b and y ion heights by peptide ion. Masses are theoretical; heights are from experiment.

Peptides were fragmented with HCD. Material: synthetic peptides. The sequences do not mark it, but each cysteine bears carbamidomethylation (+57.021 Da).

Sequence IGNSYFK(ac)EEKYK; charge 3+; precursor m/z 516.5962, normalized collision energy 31
'147.113','12' (y1)
'171.113','13' (b2)
'285.156','2' (b3)
'310.176','16' (y2)
'433.735','4' (y6^2+)
'438.271','10' (y3)
'507.269','20' (y7^2+)
'567.314','10' (y4)
'588.800','19' (y8^2+)
'632.316','35' (y9^2+)
'689.338','22' (y10^2+)
'696.356','19' (y5)
'717.849','100' (y11^2+)
'866.462','30' (y6)
'1013.530','38' (y7)
'1176.594','13' (y8)
'1263.626','7' (y9)

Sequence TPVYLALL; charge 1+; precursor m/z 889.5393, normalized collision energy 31
'199.108','22' (b2)
'245.186','10' (y2)
'298.176','97' (b3)
'316.223','4' (y3)
'461.239','100' (b4)
'574.324','63' (b5)
'592.370','3' (y5)
'645.361','88' (b6)
'758.445','13' (b7)

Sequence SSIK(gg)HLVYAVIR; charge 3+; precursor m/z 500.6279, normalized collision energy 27
'175.071','11' (b2)
'175.119','9' (y1)
'288.203','7' (y2)
'311.190','10' (y5^2+)
'334.180','3' (b5^2+)
'387.271','15' (y3)
'390.722','10' (b6^2+)
'440.256','24' (b7^2+)
'458.309','34' (y4)
'485.795','9' (y8^2+)
'521.788','6' (b8^2+)
'557.306','4' (b9^2+)
'606.864','31' (y9^2+)
'621.372','100' (y5)
'663.406','38' (y10^2+)
'667.352','11' (b5)
'706.922','12' (y11^2+)
'720.440','25' (y6)
'780.436','9' (b6)
'833.524','6' (y7)
'879.505','10' (b7)
'970.583','6' (y8)

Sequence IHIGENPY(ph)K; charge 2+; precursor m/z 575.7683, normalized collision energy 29
'147.113','7' (y1)
'251.150','80' (b2)
'364.234','27' (b3)
'390.142','3' (y2)
'421.256','1' (b4)
'487.195','25' (y3)
'519.226','86' (y8^2+)
'550.298','3' (b5)
'601.238','10' (y4)
'664.341','12' (b6)
'730.281','3' (y5)
'787.302','63' (y6)
'900.386','100' (y7)
'1004.424','3' (b8)
'1037.445','4' (y8)

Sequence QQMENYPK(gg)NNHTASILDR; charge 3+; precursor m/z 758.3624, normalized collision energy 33
'175.119','24' (y1)
'257.124','10' (b2)
'403.230','7' (y3)
'516.314','6' (y4)
'603.346','11' (y5)
'674.383','21' (y6)
'691.860','4' (y11^2+)
'740.387','100' (y12^2+)
'775.431','37' (y7)
'821.918','20' (y13^2+)
'878.940','7' (y14^2+)
'912.490','10' (y8)
'943.461','7' (y15^2+)
'1008.981','7' (y16^2+)
'1026.533','11' (y9)
'1140.576','17' (y10)
'1479.766','11' (y12)

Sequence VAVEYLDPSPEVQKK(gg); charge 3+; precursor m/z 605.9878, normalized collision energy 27
'171.113','34' (b2)
'270.181','10' (b3)
'389.251','7' (y2)
'399.224','10' (b4)
'421.740','100' (y6^2+)
'465.256','4' (y7^2+)
'513.783','52' (y8^2+)
'517.309','12' (y3)
'562.287','11' (b5)
'571.296','14' (y9^2+)
'616.378','18' (y4)
'627.838','5' (y10^2+)
'675.371','8' (b6)
'709.370','16' (y11^2+)
'745.420','11' (y5)
'773.891','14' (y12^2+)
'790.398','30' (b7)
'823.425','15' (y13^2+)
'842.473','78' (y6)
'858.944','6' (y14^2+)
'929.505','8' (y7)
'974.483','7' (b9)
'1026.558','52' (y8)
'1141.585','16' (y9)
'1254.669','5' (y10)

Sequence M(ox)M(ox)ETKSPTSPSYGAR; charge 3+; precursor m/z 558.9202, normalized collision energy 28
'175.119','2' (y1)
'277.140','1' (y5^2+)
'295.078','15' (b2)
'303.178','10' (y3)
'325.666','94' (y6^2+)
'369.182','22' (y7^2+)
'370.651','2' (b6^2+)
'419.178','6' (b7^2+)
'424.121','6' (b3)
'466.241','16' (y4)
'468.233','16' (y9^2+)
'469.702','15' (b8^2+)
'511.749','5' (y10^2+)
'513.218','16' (b9^2+)
'525.168','7' (b4)
'561.744','2' (b10^2+)
'575.796','5' (y11^2+)
'605.260','2' (b11^2+)
'626.320','14' (y12^2+)
'650.326','100' (y6)
'653.263','4' (b5)
'690.841','23' (y13^2+)
'737.358','36' (y7)
'740.295','12' (b6)
'764.359','9' (y14^2+)
'838.405','10' (y8)
'935.458','10' (y9)
'938.396','5' (b8)
'1022.490','5' (y10)
'1025.428','9' (b9)

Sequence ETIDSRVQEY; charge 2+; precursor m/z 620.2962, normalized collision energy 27
'182.081','47' (y1)
'231.098','24' (b2)
'311.124','9' (y2)
'439.182','4' (y3)
'465.238','2' (b8^2+)
'505.251','5' (y8^2+)
'529.759','2' (b9^2+)
'538.251','2' (y4)
'694.352','11' (y5)
'702.342','7' (b6)
'781.384','47' (y6)
'801.410','10' (b7)
'896.411','100' (y7)
'929.469','25' (b8)
'1009.495','53' (y8)
'1058.511','12' (b9)
'1110.543','4' (y9)

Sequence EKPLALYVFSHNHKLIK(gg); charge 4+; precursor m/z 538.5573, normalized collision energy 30
'244.166','2' (y3^2+)
'258.145','10' (b2)
'261.156','59' (y1)
'326.705','2' (b6^2+)
'374.240','23' (y2)
'376.742','2' (y5^2+)
'408.237','6' (b7^2+)
'446.254','2' (y10^3+)
'468.282','5' (b4)
'487.324','9' (y3)
'500.609','3' (y11^3+)
'502.293','13' (y7^2+)
'539.319','51' (b5)
'545.809','24' (y8^2+)
'615.419','7' (y4)
'619.344','100' (y9^2+)
'632.028','33' (y15^3+)
'652.403','34' (b6)
'668.878','90' (y10^2+)
'674.726','5' (y16^3+)
'750.410','76' (y11^2+)
'752.478','9' (y5)
'806.952','13' (y12^2+)
'815.466','20' (b7)
'842.470','36' (y13^2+)
'866.521','9' (y6)
'899.012','11' (y14^2+)
'914.535','4' (b8)
'1003.580','4' (y7)
'1090.612','4' (y8)

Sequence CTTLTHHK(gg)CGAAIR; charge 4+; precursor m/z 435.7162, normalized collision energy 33
'175.119','42' (y1)
'262.086','11' (b2)
'288.203','43' (y2)
'359.240','100' (y3)
'430.277','26' (y4)
'445.237','11' (y7^2+)
'459.910','20' (y11^3+)
'487.299','71' (y5)
'493.593','16' (y12^3+)
'513.767','44' (y8^2+)
'527.276','8' (y13^3+)
'547.264','7' (b8^2+)
'582.296','38' (y9^2+)
'632.820','58' (y10^2+)
'647.329','57' (y6)
'689.362','31' (y11^2+)
'739.886','9' (y12^2+)
'889.467','16' (y7)
'1026.526','18' (y8)

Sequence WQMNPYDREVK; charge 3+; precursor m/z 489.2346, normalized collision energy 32
'147.113','33' (y1)
'246.181','35' (y2)
'266.166','4' (y4^2+)
'315.145','16' (b2)
'405.211','4' (y6^2+)
'446.186','4' (b3)
'453.738','100' (y7^2+)
'510.759','26' (y8^2+)
'531.325','24' (y4)
'560.229','4' (b4)
'576.279','27' (y9^2+)
'640.309','15' (y10^2+)
'646.352','25' (y5)
'809.415','21' (y6)
'906.468','84' (y7)
'1020.511','22' (y8)
'1151.551','2' (y9)